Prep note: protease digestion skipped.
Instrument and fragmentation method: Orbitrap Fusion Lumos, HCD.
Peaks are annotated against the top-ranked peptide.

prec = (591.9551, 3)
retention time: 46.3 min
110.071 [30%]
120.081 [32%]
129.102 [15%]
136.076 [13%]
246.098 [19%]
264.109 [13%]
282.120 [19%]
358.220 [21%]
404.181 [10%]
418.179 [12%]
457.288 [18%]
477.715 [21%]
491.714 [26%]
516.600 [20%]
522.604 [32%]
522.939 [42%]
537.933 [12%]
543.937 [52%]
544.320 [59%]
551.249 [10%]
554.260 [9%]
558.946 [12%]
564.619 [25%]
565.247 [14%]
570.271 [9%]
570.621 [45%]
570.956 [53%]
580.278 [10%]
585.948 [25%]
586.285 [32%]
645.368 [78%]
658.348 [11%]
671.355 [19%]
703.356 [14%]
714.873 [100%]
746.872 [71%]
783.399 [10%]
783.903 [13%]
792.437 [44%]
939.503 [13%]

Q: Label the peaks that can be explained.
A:
mz,ion
358.220,y3
457.288,y4
544.320,y5
645.368,y6
792.437,y7
939.503,y8
703.356,y11++
746.872,y12++
543.937,y13+++
282.120,b3
418.179,b7++
491.714,b8++
565.247,b9++
671.355,y11-CH4SO++
714.873,y12-CH4SO++
264.109,b3-H2O
570.621,precursor-CH4SO+++
585.948,precursor-H2O+++
586.285,precursor-NH3+++
110.071,imm(H)
120.081,imm(F)
136.076,imm(Y)
570.956,precursor-CH4SO+++ 13C

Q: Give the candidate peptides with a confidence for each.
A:
1) GSHSM(ox)RYFFTSVSRP-(amid)	confident